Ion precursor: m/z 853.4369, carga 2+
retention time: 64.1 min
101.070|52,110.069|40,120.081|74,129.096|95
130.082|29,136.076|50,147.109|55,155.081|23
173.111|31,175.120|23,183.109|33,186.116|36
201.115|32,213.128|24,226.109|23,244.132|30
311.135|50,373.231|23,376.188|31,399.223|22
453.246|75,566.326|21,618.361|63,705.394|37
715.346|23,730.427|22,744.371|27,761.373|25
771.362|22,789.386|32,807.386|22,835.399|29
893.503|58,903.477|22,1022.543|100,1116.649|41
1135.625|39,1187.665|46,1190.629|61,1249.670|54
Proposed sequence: EAQQNIEYLEDLLK
Estimated confidence: 90%
Mods: none
Explained intensity: 27%
Bond coverage: 5 of 13
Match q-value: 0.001
Order not shown by the fragments: E1-Q4, L9-K14
Ions assigned: y8 at 1022.54 | y7 at 893.50 | y10 at 1249.67 | imm(Q) at 101.07 | imm(Y) at 136.08 | b3-H2O at 311.14 | y9 at 1135.63 | y6 at 730.43

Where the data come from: Digestion protease: trypsin.